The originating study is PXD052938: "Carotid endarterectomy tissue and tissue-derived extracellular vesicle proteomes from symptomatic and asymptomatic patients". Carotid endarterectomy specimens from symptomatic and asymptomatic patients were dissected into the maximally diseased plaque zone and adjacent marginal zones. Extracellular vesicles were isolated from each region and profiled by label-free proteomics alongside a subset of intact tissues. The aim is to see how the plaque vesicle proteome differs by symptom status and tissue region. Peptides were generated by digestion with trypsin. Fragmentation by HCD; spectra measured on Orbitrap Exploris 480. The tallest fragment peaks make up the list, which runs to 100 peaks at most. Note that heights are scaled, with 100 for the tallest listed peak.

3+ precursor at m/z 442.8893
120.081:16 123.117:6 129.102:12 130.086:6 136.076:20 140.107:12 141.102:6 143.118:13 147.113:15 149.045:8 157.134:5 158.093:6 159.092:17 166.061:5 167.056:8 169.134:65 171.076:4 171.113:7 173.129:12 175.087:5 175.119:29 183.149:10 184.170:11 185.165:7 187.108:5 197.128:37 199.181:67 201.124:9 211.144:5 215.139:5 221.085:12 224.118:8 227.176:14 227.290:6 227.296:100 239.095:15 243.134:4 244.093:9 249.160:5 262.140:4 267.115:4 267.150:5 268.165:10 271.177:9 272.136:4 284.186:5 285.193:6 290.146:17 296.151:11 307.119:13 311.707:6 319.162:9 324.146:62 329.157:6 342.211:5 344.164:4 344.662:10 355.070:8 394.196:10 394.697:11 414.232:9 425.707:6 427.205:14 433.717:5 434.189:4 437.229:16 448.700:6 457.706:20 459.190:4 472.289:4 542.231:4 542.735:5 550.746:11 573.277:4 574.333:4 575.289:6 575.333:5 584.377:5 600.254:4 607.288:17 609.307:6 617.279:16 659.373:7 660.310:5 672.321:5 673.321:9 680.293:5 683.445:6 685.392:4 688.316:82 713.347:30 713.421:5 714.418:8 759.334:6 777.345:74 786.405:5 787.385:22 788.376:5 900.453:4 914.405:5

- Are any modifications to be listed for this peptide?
  Yes. Modification list: oxidation on M7 and deamidation on N8.

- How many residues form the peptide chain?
  Number of residues: 11.

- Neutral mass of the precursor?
  The calculation (m/z − 1.00728) × 3 returns 1325.646 Da.

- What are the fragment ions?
  147.113 y1 +K; 262.140 y2 +D; 319.162 y3 +G; 434.189 y4 +N(+0.98); 680.293 y6 +VM(+15.99); 777.345 y7 +P; 914.405 y8 +H; 457.706 y8++; 550.746 y9++ +W; 607.288 y10++ +L; 227.176 b2 +LL; 129.102 y1-H2O; 130.086 y1-NH3; 713.347 y7-CH4SO; 759.334 y7-H2O; 425.707 y8-CH4SO++; 448.700 y8-H2O++; 542.231 y9-NH3++; 575.289 y10-CH4SO++; 199.181 a2; 344.164 PVM(+15.99) internal; 437.229 LWH internal; 459.190 PVM(+15.99)N(+0.98) internal; 159.092 imm(W); 542.735 y9-NH3++ M+1

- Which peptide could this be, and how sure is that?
  LLWHPVM(+15.99)N(+0.98)GDK - very strong, 98%

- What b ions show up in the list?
  b2.